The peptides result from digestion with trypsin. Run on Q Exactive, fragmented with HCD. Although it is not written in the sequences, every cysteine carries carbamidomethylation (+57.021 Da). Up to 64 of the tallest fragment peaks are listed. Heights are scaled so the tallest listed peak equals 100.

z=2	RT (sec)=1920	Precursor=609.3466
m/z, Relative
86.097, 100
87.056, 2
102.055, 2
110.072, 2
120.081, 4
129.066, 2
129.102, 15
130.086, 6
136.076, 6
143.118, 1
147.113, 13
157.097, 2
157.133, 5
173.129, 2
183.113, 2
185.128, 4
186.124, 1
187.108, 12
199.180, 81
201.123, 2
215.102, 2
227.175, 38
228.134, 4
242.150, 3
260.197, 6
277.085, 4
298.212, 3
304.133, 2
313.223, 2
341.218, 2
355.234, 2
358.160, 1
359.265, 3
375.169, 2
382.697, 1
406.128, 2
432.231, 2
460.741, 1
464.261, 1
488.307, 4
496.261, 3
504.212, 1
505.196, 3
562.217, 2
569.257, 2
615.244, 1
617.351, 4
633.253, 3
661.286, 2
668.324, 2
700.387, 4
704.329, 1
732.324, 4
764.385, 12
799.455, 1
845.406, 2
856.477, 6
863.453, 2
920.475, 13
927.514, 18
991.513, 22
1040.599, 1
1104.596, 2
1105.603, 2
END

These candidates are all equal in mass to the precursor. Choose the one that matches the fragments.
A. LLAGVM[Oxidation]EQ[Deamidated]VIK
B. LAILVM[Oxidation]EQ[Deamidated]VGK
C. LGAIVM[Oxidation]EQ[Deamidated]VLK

Option: A; peptide: LLAGVM[Oxidation]EQ[Deamidated]VIK.

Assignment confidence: 99%
Identified fragments:
86.097  imm. L/I
102.055  imm. E
129.066  int AG
129.102  y1-H2O
130.086  y1-NH3
147.113  y1
157.097  int GV
157.133  int LA-CO
185.128  int LA
199.180  a2
227.175  b2
228.134  int AGV
242.150  int LAG
260.197  y2
277.085  int M[Oxidation]E
298.212  b3
304.133  int GVM[Oxidation]
341.218  int LAGV
355.234  b4
358.160  int EQ[Deamidated]V
359.265  y3
375.169  int AGVM[Oxidation]
382.697  y6++
406.128  int M[Oxidation]EQ[Deamidated]
432.231  y7++
460.741  y8++
464.261  y9-CH4SO++
488.307  y4
496.261  y9++
505.196  int VM[Oxidation]EQ[Deamidated]
617.351  y5
700.387  y6-CH4SO
764.385  y6
799.455  y7-CH4SO
856.477  y8-CH4SO
863.453  y7
920.475  y8
927.514  y9-CH4SO
991.513  y9
1040.599  y10-CH4SO
1104.596  y10
1105.603  y10 isotope